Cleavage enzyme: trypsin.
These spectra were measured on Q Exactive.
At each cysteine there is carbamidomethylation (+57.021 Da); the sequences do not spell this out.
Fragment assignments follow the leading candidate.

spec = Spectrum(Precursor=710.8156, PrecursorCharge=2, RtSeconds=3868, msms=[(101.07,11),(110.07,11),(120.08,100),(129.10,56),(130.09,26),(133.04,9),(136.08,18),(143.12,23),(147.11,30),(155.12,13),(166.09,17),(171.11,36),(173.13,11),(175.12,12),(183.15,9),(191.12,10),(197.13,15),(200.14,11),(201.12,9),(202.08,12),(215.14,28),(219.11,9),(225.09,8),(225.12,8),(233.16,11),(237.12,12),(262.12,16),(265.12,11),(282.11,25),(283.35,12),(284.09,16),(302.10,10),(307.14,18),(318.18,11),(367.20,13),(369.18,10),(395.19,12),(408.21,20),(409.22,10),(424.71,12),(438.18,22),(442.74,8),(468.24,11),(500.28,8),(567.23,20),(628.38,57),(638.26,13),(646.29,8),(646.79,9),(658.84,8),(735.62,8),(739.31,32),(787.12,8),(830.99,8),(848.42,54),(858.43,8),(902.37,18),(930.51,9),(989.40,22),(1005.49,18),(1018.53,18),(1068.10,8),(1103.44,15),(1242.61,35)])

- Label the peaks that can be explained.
  immonium F 120.08 | y1-H2O 129.10 | b2 171.11 | y6 739.31 | y1 147.11 | y1-NH3 130.09 | a2 143.12 | y8 989.40 | y3 438.18 | y4 567.23 | y7 902.37 | y2 307.14 | immonium Y 136.08 | y9 1103.44 | y5 638.26 | b3 318.18 | immonium C(cam) 133.04

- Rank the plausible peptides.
  VAFNSYTAEMCK
Match confidence: 0.99

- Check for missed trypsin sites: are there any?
  No site was missed.